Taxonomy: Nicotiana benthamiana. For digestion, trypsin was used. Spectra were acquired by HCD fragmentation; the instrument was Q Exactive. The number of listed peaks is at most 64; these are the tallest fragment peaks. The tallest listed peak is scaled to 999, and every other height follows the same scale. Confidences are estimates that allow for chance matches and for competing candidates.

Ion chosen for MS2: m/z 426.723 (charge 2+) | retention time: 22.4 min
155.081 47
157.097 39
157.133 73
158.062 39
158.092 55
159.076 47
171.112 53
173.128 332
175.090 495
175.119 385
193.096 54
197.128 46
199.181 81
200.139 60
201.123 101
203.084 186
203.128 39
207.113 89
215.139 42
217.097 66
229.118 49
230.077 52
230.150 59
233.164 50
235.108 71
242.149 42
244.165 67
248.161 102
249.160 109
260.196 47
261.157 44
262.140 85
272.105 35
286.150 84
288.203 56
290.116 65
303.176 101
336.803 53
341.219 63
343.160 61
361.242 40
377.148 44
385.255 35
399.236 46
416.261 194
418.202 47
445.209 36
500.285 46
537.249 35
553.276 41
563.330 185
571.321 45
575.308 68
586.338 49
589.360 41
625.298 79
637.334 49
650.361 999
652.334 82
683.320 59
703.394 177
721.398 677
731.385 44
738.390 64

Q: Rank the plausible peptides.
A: MASFIQR
Posterior probability: 99%
Other possibilities: none

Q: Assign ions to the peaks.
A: y1-NH3 158.09, AS internal 159.08, a2 175.09, y1 175.12, b2 203.08, SF-CO internal 207.11, SF-H2O internal 217.10, FI-CO internal 233.16, SF internal 235.11, IQ internal 242.15, FI internal 261.16, b3-H2O 272.11, y2-NH3 286.15, b3 290.12, y2 303.18, y3-NH3 399.24, y3 416.26, y4 563.33, y5 650.36, y6-H2O 703.39, y6 721.40

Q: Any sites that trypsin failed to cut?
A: No missed sites.

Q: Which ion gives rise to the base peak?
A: It is y5 at m/z 650.361: the last 5 residues (SFIQR), charge 1+.

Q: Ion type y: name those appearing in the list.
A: y1, y2, y3, y4, y5 and y6.

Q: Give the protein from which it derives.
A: 2-hydroxyisoflavanone dehydratase-like (LOC104230474, A0A1U7WNT7, Nicotiana sylvestris), residues 211 to 217; the same sequence is also encoded elsewhere (other genes: 2).